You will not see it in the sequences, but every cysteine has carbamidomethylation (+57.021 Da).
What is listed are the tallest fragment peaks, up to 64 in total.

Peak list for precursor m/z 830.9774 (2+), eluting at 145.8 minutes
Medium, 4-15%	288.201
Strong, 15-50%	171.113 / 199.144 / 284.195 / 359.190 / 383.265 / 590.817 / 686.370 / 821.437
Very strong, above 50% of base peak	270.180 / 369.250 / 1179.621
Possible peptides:
1. AVVVLPPADLEVVPDK - good, 90%
Mods: none
Formula: C77H129N17O23
Calculated mass: 1659.9447 Da
Precursor mass error: -2.7 ppm
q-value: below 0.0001
Observed mass: 1659.940 Da
Stretches of unproven order: A1-V2, P6-L10, E11-V13, P14-K16
Peak identities: y3+ (359.19); y6+ (686.37); y11+ (1179.62); b2+ (171.11); b3+ (270.18); b4+ (369.25); int VV (199.14)

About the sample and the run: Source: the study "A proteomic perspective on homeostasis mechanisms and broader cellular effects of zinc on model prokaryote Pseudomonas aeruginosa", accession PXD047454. The material is from Pseudomonas aeruginosa PAO1. For digestion, trypsin was used. The instrument in this experiment was Q Exactive.